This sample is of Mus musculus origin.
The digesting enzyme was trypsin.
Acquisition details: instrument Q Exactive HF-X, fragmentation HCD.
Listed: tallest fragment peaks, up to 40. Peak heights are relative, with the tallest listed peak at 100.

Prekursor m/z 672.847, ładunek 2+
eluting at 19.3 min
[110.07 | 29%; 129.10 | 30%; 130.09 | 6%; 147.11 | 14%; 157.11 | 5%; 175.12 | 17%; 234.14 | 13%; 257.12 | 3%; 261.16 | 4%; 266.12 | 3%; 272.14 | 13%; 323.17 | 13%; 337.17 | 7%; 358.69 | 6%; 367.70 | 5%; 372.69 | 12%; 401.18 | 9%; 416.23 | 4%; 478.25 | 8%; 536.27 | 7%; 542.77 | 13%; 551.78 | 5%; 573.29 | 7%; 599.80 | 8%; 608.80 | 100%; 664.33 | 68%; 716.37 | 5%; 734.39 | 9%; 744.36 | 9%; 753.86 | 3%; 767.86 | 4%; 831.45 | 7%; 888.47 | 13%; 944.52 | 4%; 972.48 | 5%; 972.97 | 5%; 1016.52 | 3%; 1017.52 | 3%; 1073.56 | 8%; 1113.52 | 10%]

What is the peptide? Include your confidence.
1) RDEGRLVEENK [very high]

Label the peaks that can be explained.
147.11 = y1, 261.16 = y2, 944.52 = y8, 1073.56 = y9, 272.14 = b2, 401.18 = b3, 478.25 = b8(2+), 542.77 = b9(2+), 599.80 = b10(2+), 129.10 = y1-H2O, 130.09 = y1-NH3, 664.33 = precursor-NH3(2+)

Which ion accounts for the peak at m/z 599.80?
At m/z 599.80: b10(2+), corresponding to the first 10 residues (RDEGRLVEEN), charge 2+.

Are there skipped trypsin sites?
The sequence shows 2: after R1 and R5.